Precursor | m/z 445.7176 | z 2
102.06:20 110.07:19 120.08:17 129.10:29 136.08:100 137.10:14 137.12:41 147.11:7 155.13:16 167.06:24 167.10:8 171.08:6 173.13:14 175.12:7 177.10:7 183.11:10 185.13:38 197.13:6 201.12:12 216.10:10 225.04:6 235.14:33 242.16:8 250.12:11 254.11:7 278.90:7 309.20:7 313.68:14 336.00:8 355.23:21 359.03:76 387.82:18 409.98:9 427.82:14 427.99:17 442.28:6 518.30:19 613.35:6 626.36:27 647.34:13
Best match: NEEYGLR[+10.0083], very strong
Monoisotopic mass: 889.4169 Da
Bond coverage: 4 of 6
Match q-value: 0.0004
Precursor neutral mass: 889.421 Da
Assigned peaks:
136.08 immonium Y
185.13 y1
355.23 y3
102.06 immonium E
518.30 y4
647.34 y5
216.10 a2

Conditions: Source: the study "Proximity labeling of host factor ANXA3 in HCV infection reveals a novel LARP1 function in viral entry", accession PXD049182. SILAC-labeled Huh7.5 cells, biotin labeling, streptavidin pull-down of mixed light/heavy lysates, SDS-PAGE and in-gel trypsin digestion; nanoAcquity C18 60 min gradient, Q Exactive DDA top15 HCD. The sample: organism: Homo sapiens; hepatitis C virus; strain: Huh7.5; material: cell lysate streptavidin pull-down; extract: biotinylated proteins, streptavidin enrichment, in-gel trypsin digest. Proteolysis was carried out with trypsin. The instrument was Q Exactive, and the fragmentation method was HCD.